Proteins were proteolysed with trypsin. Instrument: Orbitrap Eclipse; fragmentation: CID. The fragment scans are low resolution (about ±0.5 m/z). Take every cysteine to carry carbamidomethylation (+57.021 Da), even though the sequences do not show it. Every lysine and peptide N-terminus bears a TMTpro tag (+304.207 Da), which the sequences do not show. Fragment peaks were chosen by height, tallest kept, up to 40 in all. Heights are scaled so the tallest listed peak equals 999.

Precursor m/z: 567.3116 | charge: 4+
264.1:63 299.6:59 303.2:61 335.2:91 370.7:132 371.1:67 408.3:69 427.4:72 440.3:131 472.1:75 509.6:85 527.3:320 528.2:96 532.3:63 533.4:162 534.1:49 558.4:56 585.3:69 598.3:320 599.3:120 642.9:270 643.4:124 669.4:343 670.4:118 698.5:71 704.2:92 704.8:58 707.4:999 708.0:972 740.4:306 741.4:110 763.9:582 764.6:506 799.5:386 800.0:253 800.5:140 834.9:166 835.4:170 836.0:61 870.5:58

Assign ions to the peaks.
264.1  y4 2+
299.6  y5 2+
303.2  y2
335.2  y6 2+
370.7  y7 2+
408.3  b5 2+
427.4  y8 2+
440.3  y3
527.3  y4
528.2  y4 iso1
585.3  b8 2+
598.3  y5
599.3  y5 iso1
642.9  b9 2+
669.4  y6
670.4  y6 iso1
707.4  b10 2+
740.4  y7
741.4  y7 iso1
763.9  b11 2+
799.5  b12 2+
834.9  b13 2+
870.5  b14 2+

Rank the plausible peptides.
LGIARPEQDEIAAASHQR (0.99)

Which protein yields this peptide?
Probable acetyl-CoA acetyltransferase (KY5_5517, A0A291QGG5), residues 173 to 190.